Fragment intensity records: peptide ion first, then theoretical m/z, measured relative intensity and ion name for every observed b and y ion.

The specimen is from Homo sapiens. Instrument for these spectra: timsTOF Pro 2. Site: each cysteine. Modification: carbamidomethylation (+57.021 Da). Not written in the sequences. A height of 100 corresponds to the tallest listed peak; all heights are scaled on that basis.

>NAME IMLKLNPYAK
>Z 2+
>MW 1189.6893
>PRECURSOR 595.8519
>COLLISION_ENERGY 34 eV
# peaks
218.150 <49> = y2
245.132 <64> = b2
358.216 <14> = b3
381.213 <29> = y3
478.266 <75> = y4
486.311 <36> = b4
592.309 <91> = y5
599.395 <70> = b5
705.393 <85> = y6
713.438 <36> = b6
833.488 <93> = y7
946.572 <100> = y8
1077.613 <90> = y9
$$$$

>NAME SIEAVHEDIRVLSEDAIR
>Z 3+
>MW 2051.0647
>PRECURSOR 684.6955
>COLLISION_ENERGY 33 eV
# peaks
330.166 <70> = b3
359.240 <22> = y3
401.203 <39> = b4
586.343 <100> = y10++
625.330 <59> = b11++
690.342 <24> = y6
708.378 <23> = y12++
776.908 <22> = y13++
826.442 <11> = y14++
861.960 <57> = y15++
881.400 <26> = b8
926.482 <11> = y16++
$$$$

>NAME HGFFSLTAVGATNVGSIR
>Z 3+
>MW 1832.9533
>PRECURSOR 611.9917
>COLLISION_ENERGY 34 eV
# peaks
432.257 <100> = y4
489.224 <72> = b4
576.257 <43> = b5
645.368 <41> = y6
689.341 <34> = b6
746.416 <74> = y7
790.388 <36> = b7
861.425 <38> = b8
874.474 <16> = y9
960.494 <18> = b9
1017.515 <18> = b10
1044.580 <93> = y11
$$$$

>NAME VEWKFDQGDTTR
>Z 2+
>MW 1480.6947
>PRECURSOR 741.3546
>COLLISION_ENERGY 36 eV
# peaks
377.214 <48> = y3
415.198 <60> = b3
549.263 <61> = y5
677.321 <75> = y6
690.361 <54> = b5
792.348 <28> = y7
805.388 <13> = b6
939.417 <100> = y8
1067.512 <28> = y9
1253.591 <30> = y10
$$$$

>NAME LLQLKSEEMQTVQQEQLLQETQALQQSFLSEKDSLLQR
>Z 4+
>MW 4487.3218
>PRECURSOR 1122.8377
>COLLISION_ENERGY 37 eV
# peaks
355.234 <12> = b3
468.318 <47> = b4
538.291 <73> = y9++
594.833 <45> = y10++
651.342 <47> = b11++
668.367 <62> = y11++
700.876 <40> = b12++
731.405 <60> = y6
764.906 <27> = b13++
828.935 <27> = b14++
839.942 <11> = y14++
893.456 <36> = b15++
896.484 <26> = y15++
932.002 <47> = y16++
941.530 <25> = b8
957.485 <11> = b16++
996.031 <25> = y17++
1014.028 <45> = b17++
1046.555 <53> = y18++
1070.570 <38> = b18++
1072.571 <30> = b9
1111.077 <39> = y19++
1134.599 <27> = b19++
1175.106 <14> = y20++
1199.120 <100> = b20++
1200.629 <11> = b10
1231.648 <80> = y21++
1249.644 <34> = b21++
1301.677 <69> = b11
1313.673 <12> = b22++
1352.219 <48> = y23++
1400.745 <11> = b12
1405.734 <11> = b24++
1416.740 <26> = y24++
1480.770 <43> = y25++
1528.804 <80> = b13
1544.799 <35> = y26++
1644.857 <11> = y28++
$$$$

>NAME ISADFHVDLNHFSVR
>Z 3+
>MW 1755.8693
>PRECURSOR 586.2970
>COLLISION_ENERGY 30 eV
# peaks
323.177 <72> = y5++
361.219 <77> = y3
380.198 <59> = y6++
443.209 <80> = b8++
494.254 <34> = y8++
508.288 <15> = y4
543.788 <87> = y9++
612.318 <100> = y10++
645.347 <44> = y5
685.852 <76> = y11++
742.352 <38> = b13++
743.365 <55> = y12++
759.390 <14> = y6
770.383 <17> = b7
822.400 <15> = y14++
872.474 <15> = y7
987.501 <79> = y8
998.494 <20> = b9
1086.569 <45> = y9
1112.537 <38> = b10
1223.628 <31> = y10
$$$$

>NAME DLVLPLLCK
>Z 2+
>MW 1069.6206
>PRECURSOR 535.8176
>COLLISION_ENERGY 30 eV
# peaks
229.118 <6> = b2
307.143 <27> = y2
328.187 <27> = b3
420.228 <24> = y3
441.271 <36> = b4
533.312 <22> = y4
630.364 <98> = y5
743.448 <100> = y6
842.517 <16> = y7
$$$$

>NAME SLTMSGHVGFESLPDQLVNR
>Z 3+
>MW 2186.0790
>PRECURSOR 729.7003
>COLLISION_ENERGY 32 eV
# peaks
201.123 <13> = b2
289.162 <17> = y2
302.171 <33> = b3
388.230 <27> = y3
421.230 <70> = y7++
435.711 <9> = b9++
477.772 <14> = y8++
501.314 <45> = y4
509.245 <14> = b10++
520.244 <17> = b5
573.766 <16> = b11++
617.282 <18> = b12++
629.373 <22> = y5
673.824 <8> = b13++
714.324 <8> = b7
744.400 <30> = y6
813.392 <11> = b8
834.429 <17> = y15++
841.453 <100> = y7
870.414 <9> = b9
877.945 <19> = y16++
943.465 <25> = y17++
954.537 <8> = y8
993.989 <21> = y18++
1017.482 <19> = b10
1041.569 <23> = y9
1146.525 <25> = b11
1170.611 <4> = y10
1233.557 <26> = b12
1346.641 <13> = b13
1374.701 <17> = y12
1473.770 <21> = y13
$$$$